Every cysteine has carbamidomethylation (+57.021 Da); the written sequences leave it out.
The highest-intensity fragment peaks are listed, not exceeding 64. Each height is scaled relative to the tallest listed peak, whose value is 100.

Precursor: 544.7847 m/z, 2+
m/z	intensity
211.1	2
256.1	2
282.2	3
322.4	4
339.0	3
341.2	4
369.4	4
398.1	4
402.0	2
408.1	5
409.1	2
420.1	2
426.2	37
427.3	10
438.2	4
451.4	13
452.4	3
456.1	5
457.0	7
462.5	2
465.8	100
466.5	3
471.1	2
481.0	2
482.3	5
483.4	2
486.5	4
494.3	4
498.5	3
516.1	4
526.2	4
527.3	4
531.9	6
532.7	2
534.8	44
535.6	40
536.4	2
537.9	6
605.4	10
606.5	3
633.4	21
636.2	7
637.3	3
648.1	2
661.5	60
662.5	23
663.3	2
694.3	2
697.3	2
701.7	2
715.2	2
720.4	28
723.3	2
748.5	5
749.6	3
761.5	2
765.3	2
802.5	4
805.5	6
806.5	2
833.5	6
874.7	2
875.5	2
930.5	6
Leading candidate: TGPLSFN(-nh3)ELK
P(correct): 0.70
Alternative assignments: something else (0.30)
Peak assignments:
mz,ion
633.4,y(5)
720.4,y(6)
833.5,y(7)
930.5,y(8)
465.8,y(8)(2+)
494.3,y(9)(2+)
256.1,b(3)
369.4,b(4)
341.2,a(4)

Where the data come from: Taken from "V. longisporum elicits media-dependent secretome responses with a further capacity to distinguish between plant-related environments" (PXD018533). Biological source: Verticillium longisporum. Conditions of this sample: strain: Vl43; material: culture supernatant (exoproteome); medium: simulated xylem medium; time: 4 days in test medium after 4 days pre-culture. The enzyme used for digestion was trypsin. Instrument: LTQ Orbitrap Velos, CID. The fragment scans are low resolution (about ±0.5 m/z).